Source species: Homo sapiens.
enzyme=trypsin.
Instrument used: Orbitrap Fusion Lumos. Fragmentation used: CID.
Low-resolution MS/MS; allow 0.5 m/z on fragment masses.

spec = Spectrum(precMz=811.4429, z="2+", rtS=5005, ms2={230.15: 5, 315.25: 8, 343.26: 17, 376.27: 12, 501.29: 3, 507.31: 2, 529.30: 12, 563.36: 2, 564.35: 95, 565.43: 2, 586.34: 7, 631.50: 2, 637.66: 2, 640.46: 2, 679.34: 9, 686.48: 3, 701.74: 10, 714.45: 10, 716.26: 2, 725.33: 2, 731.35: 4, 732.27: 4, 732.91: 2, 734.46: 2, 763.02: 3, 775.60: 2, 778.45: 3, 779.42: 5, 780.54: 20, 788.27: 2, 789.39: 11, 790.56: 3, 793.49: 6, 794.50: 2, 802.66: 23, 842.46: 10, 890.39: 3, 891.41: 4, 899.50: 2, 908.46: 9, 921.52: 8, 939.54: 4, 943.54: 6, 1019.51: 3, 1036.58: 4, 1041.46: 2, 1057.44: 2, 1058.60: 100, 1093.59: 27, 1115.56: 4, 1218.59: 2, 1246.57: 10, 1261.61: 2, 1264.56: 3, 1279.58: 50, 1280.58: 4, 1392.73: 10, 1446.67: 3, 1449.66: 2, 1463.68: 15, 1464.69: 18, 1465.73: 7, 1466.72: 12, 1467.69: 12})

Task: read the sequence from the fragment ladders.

The precursor, m/z 811.4429 with charge state 2+, has neutral mass 1620.871 Da.

y series, reading in from the C-terminus, initial value water plus a proton (19.018):
y1 376.27: +357.25 = K(+229.16)
y2 507.31: +131.04 = M
y3 564.35: +57.04 = G
y4 679.34: +114.99 = D
y5 780.54: +101.20 = T
y6 908.46: +127.92 = Q
y7 1036.58: +128.12 = Q
y8 1093.59: +57.01 = G
y9 1279.58: +185.99 = W
Difference between MH+ and the last y ion: 342.30 = L/I with the terminal +229.16

b series (read from the N-terminus; start 1.007, a proton):
b1 343.26: +342.25 = L/I with the terminal +229.16
b2 529.30: +186.04 = W
b3 586.34: +57.04 = G
b4 714.45: +128.11 = Q
b5 842.46: +128.01 = Q
b6 943.54: +101.08 = T
b7 1058.60: +115.06 = D
b8 1115.56: +56.96 = G
b9 1246.57: +131.01 = M
From the final b ion to the full peptide (MH+, water subtracted): 357.30 = K(+229.16)

[TMT6plex]-IWGQQTDGMK[TMT6plex], calculated mass 1620.870 Da, is the peptide that was matched. Telling L from I takes more than these masses.

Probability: 0.99
Peak annotations:
* 315.25 = a1
* 343.26 = b1
* 376.27 = y1
* 501.29 = a2
* 507.31 = y2
* 529.30 = b2
* 564.35 = y3
* 565.43 = y3 isotope
* 586.34 = b3
* 640.46 = y9^2+
* 679.34 = y4
* 686.48 = a4
* 714.45 = b4
* 780.54 = y5
* 802.66 = prec-18^2+
* 842.46 = b5
* 890.39 = y6-18
* 891.41 = y6-17
* 908.46 = y6
* 943.54 = b6
* 1019.51 = y7-17
* 1036.58 = y7
* 1041.46 = b7-17
* 1058.60 = b7
* 1093.59 = y8
* 1115.56 = b8
* 1218.59 = a9
* 1246.57 = b9
* 1261.61 = y9-18
* 1279.58 = y9
* 1280.58 = y9 isotope